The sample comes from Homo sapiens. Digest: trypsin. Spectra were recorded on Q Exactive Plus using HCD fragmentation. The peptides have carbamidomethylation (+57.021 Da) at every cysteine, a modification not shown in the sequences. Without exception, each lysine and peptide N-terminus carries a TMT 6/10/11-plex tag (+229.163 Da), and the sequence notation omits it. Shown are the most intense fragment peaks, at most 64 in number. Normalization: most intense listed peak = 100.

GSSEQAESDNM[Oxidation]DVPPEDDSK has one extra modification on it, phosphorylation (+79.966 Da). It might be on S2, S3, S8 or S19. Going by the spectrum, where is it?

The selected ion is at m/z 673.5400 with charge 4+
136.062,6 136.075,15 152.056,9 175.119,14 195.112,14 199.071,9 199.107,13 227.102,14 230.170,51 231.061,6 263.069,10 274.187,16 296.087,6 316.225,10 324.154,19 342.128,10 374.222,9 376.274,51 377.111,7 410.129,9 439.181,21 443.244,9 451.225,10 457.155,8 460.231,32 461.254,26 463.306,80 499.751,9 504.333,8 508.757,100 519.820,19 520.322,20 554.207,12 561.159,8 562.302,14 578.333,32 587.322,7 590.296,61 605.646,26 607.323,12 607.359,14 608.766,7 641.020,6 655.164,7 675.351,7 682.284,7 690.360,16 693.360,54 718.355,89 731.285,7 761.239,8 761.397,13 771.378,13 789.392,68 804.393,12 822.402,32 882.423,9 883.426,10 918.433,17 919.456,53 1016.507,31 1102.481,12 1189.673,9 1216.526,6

Agreement with b4 at 590.296, b5 at 718.355 and b6 at 789.392 is found for S8 but not for S3. The site that agrees with b4 at 590.296, b5 at 718.355 and b6 at 789.392 is S8 and not S2. The site that agrees with y2 at 463.306, y7^2 at 508.757 and y4 at 693.360 is S8 and not S19. Answer: S8 (GSSEQAES[Phospho]DNM[Oxidation]DVPPEDDSK).

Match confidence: 99%
Annotated peaks: 376.274 = y1 | 463.306 = y2 | 578.333 = y3 | 693.360 = y4 | 822.402 = y5 | 919.456 = y6 | 460.231 = y6^2 | 1016.507 = y7 | 508.757 = y7^2 | 374.222 = b2 | 461.254 = b3 | 590.296 = b4 | 718.355 = b5 | 789.392 = b6 | 918.433 = b7 | 675.351 = y4-H2O | 804.393 = y5-H2O | 451.225 = y6-H2O^2 | 499.751 = y7-H2O^2 | 443.244 = b3-H2O | 771.378 = b6-H2O | 1102.481 = b9-H3PO4 | 1216.526 = b10-H3PO4 | 562.302 = a4 | 690.360 = a5 | 761.397 = a6 | 195.112 = internal PP | 199.107 = internal PE-CO | 227.102 = internal PE | 231.061 = internal DD | 263.069 = internal M[Oxidation]D | 324.154 = internal PPE | 342.128 = internal PED | 377.111 = internal DNM[Oxidation] | 439.181 = internal PPED | 457.155 = internal PEDD | 554.207 = internal PPEDD | 230.170 = whole tag